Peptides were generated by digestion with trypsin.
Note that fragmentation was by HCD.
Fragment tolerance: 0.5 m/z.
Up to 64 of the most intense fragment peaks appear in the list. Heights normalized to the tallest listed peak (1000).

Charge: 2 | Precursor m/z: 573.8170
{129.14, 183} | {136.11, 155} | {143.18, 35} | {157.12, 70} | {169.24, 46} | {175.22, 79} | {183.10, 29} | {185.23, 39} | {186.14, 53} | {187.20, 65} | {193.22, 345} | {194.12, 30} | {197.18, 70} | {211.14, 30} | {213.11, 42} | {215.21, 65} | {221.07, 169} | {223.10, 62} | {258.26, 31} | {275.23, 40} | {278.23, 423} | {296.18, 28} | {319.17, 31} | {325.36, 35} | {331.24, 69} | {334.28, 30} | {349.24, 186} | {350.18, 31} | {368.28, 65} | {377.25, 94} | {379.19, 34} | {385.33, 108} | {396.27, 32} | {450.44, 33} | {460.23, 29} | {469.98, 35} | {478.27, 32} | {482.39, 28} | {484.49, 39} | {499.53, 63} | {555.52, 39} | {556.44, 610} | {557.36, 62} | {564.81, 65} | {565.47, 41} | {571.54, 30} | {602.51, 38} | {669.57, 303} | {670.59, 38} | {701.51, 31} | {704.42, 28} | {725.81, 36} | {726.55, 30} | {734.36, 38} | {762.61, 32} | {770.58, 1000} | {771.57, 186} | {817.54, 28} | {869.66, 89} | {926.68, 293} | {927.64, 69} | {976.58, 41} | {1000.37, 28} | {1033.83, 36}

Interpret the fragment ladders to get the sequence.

Precursor m/z = 573.8170, charge = 2+, neutral mass = 1145.619 Da.

y series, C-terminal residue first, counted from water plus a proton (19.018):
y1 175.22: +156.20 = R
y3 385.33: +210.11 = a mass that would fit L/I + P
y4 499.53: +114.20 = N
y5 556.44: +56.91 = G
y6 669.57: +113.13 = L/I
y7 770.58: +101.01 = T
y8 869.66: +99.08 = V
y9 926.68: +57.02 = G
The gap from the last y ion to the whole peptide (MH+) is 219.95, which corresponds to a mass that would fit G + Y

b ladder (N-terminus first), start = proton (1.007):
b2 221.07: +220.06 = a mass that would fit G + Y
b3 278.23: +57.16 = G
b4 377.25: +99.02 = V
b5 478.27: +101.02 = T
b 762.61: +284.34 = a mass that would fit F + H, or H + M(+15.99), or K/Q + R
From the final b ion to the full peptide (MH+, water subtracted): 366.01 = an unresolved gap

Combined: <220.06>GVTLGN<210.11>R. These steps give only the mass of each gap. Read L as L or I.

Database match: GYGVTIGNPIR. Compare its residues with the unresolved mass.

220.06 Da is GY, whose residues add up to 220.085.
210.11 Da is PI, whose residues add up to 210.137.
Peptide mass: 1145.619 Da (calculated).

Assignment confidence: firm
Annotated peaks:
immonium Y	136.11
y1	175.22
a2	193.22
b2	221.07
b3	278.23
a4	349.24
b4	377.25
y3	385.33
b5	478.27
y4-NH3	482.39
y4	499.53
y5	556.44
y5+i	557.36
y6	669.57
y6+i	670.59
b8	762.61
y7	770.58
y7+i	771.57
y8	869.66
y9	926.68
y9+i	927.64